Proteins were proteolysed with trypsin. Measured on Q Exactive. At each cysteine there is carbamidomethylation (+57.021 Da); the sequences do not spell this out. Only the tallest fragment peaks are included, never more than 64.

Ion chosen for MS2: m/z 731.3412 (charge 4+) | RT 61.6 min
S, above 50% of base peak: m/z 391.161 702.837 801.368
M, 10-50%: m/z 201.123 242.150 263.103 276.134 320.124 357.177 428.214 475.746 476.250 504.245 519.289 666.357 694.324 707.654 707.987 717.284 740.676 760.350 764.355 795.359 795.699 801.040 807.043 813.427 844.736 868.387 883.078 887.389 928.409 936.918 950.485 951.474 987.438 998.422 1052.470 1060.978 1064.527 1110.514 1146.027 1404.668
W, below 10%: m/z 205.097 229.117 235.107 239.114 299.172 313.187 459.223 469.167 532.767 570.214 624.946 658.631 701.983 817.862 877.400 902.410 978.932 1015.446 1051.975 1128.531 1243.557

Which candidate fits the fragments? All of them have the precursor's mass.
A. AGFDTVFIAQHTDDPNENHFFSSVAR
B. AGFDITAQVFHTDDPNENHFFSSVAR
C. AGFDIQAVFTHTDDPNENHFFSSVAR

C, namely AGFDIQAVFTHTDDPNENHFFSSVAR. Ion matches (b and y): 18 for A, 20 for B and 28 for C.

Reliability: 0.99
Marked peaks: 702.837 y12^2+, 391.161 b4, 813.427 y7, 666.357 y6, 263.103 int. FD, 1060.978 y18^2+, 764.355 y20^3+, 936.918 y16^2+, 320.124 int. GFD, 868.387 y15^2+, 476.250 a5, 1404.668 y12, 987.438 y17^2+, 201.123 int. DI-CO, 883.078 y23^3+, 707.987 y18^3+ isotope, 807.043 y21^3+, 519.289 y5, 428.214 int. DIQA, 950.485 y8, 276.134 b3, 694.324 y12-NH3^2+, 357.177 int. DIQ, 475.746 y8^2+, 707.654 y18^3+, 844.736 y22^3+, 740.676 y19^3+, 1110.514 y19^2+, 1146.027 y20^2+, 760.350 y13^2+, 242.150 int. IQ, 951.474 y8 isotope, 1064.527 y9, 504.245 b5, 1052.470 y18-NH3^2+, 928.409 y16-NH3^2+, 299.172 int. QAV, 624.946 y16^3+, 205.097 int. GF, 532.767 y9^2+, 817.862 y14^2+, 469.167 int. HTDD, 978.932 y17-NH3^2+, 658.631 y17^3+, 239.114 int. TH, 313.187 int. IQA, 229.117 int. DI, 235.107 int. FS, 1051.975 y18-H2O^2+